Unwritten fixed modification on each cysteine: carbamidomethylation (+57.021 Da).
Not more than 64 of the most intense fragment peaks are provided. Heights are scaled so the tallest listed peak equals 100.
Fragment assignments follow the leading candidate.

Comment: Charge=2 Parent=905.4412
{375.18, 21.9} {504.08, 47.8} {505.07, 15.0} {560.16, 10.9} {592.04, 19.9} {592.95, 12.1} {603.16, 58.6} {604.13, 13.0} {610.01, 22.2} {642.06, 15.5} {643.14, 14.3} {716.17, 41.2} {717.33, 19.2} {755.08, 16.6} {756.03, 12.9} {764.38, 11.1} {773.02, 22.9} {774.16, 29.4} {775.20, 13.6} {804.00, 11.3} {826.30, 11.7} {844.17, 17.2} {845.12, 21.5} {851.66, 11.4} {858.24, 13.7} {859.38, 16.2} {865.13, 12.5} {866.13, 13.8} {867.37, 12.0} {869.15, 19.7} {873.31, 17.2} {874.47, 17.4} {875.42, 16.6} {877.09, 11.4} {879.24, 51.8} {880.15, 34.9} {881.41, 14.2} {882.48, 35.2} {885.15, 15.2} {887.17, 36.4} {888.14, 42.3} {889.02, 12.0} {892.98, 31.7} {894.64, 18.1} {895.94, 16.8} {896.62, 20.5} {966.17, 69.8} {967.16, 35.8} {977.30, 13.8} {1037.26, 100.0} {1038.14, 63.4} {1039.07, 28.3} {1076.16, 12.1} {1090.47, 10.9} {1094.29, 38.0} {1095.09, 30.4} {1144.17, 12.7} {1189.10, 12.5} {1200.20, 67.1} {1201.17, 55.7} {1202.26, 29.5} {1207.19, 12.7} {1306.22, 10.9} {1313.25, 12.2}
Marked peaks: 375.18 [y3]; 504.08 [y4]; 505.07 [y4+i]; 592.04 [b5-H2O]; 603.16 [y5]; 604.13 [y5+i]; 610.01 [b5]; 716.17 [y6]; 717.33 [y6+i]; 755.08 [b6-H2O]; 773.02 [b6]; 844.17 [b7]; 879.24 [y7]; 880.15 [y7+i]; 966.17 [y8]; 967.16 [y8+i]; 1037.26 [y9]; 1038.14 [y9+i]; 1076.16 [b9-H2O]; 1094.29 [b9]; 1200.20 [y10]; 1201.17 [y10+i]; 1207.19 [b10]; 1306.22 [b11]
What it could be:
1. YSMDLYASYIVESLR, 99%
Chemical formula: C82H124N18O26S
Calculated mass: 1808.8655 Da
Mass error: +1.3 ppm
Observed mass: 1808.868 Da
Order not fixed by the main ion series: Y1-L5, S13-R15

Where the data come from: Protease for the digest: trypsin. Fragmentation by CID. Fragments were measured at unit resolution, so match them within 0.5 m/z.